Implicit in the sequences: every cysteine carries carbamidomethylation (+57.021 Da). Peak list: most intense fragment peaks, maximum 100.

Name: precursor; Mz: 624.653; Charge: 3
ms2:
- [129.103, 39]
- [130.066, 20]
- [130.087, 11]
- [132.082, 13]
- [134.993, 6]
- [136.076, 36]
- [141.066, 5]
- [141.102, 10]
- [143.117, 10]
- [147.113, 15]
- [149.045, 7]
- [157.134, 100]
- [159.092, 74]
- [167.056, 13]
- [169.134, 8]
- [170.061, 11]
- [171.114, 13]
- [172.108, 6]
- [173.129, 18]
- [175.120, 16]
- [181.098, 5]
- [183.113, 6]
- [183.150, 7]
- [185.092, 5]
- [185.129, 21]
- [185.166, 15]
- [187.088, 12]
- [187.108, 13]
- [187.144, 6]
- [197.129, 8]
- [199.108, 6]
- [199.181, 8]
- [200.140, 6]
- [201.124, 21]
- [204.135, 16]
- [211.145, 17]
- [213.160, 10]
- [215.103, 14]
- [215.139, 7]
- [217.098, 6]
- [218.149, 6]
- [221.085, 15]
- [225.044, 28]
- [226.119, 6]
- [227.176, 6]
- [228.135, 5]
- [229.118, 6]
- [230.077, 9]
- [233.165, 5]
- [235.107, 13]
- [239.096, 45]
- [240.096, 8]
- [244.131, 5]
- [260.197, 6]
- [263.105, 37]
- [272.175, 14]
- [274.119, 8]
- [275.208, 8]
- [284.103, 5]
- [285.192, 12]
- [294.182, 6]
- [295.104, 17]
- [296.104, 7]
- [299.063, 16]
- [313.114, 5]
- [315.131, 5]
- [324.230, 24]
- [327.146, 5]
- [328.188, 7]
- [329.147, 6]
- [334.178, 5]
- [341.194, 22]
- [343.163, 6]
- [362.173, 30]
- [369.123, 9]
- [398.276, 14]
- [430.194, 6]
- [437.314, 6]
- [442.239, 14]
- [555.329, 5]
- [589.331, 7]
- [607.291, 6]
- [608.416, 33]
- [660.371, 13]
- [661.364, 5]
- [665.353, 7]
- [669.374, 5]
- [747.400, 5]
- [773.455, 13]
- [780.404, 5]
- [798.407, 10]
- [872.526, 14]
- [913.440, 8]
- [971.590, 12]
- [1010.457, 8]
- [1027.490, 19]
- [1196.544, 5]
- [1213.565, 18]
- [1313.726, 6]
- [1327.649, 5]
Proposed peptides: {"AIFDVLWNDENLTHGK": "firm"}
Modifications: none
Chemical formula: C85H126N22O26
Intensity explained: 35%
Backbone bonds with an ion: 11 of 15
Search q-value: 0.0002
Assigned peaks: 147.113 y1, 204.135 y2, 341.194 y3, 442.239 y4, 555.329 y5, 669.374 y6, 798.407 y7, 913.440 y8, 1027.490 y9, 1213.565 y10, 607.291 y10 2+, 185.129 b2, 129.103 y1-H2O, 130.087 y1-NH3, 187.108 y2-NH3, 780.404 y7-H2O, 1010.457 y9-NH3, 1196.544 y10-NH3, 157.134 a2, 328.188 DVL internal, 362.173 FDV internal, 159.092 imm. W
Probably co-isolated: IGWTVNDIVVLAAQDKK (3+), giving 171.114 b2, 275.208 y2, 589.331 y5, 660.371 y6, 773.455 y7, 872.526 y8, 971.590 y9

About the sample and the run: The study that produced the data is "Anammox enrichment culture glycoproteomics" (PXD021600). Organisms in this study: Candidatus Kuenenia stuttgartensis and Candidatus Brocadia sapporoensis. Conditions of this sample: material: enrichment culture biomass. Proteins were proteolysed with trypsin. Fragmentation: HCD; instrument: Q Exactive.